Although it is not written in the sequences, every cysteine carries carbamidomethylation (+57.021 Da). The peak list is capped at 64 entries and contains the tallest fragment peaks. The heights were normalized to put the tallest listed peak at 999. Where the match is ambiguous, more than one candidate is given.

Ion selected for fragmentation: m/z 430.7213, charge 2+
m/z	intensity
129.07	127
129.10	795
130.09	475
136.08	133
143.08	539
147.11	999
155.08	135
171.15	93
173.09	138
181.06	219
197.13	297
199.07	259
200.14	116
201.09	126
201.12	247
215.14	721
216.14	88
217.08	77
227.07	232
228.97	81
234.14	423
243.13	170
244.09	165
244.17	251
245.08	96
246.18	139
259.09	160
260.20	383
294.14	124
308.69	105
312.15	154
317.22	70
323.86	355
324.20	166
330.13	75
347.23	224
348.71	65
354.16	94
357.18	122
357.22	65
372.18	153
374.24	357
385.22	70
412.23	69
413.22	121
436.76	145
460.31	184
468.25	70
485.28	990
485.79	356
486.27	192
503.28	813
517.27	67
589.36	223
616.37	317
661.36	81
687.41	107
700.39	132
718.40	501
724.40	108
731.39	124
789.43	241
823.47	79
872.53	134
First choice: EDIENLK
Estimated probability: 0.99
Other contenders: -
PTMs: none
Formula: C36H61N9O15
Mass error: -0.8 ppm
Explained intensity: 33%
Backbone bonds with an ion: 6 of 6
Assigned peaks: y_1-H2O = 129.10, y_1-NH3 = 130.09, y_1 = 147.11, a_2 = 217.08, b_2-H2O = 227.07, b_2 = 245.08, y_2 = 260.20, y_5++ = 308.69, int(IEN) = 357.18, y_3 = 374.24, y_4 = 503.28, y_5 = 616.37, y_6 = 731.39

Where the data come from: Experimental condition: organism: Metallosphaera javensis and Candidatus Micrarchaeota ARM-1; material: whole cells; treatment: co-culture with symbiont ARM-1. Peptides were produced with trypsin as the protease. Mass spectrometer Orbitrap Exploris 480, fragmentation HCD.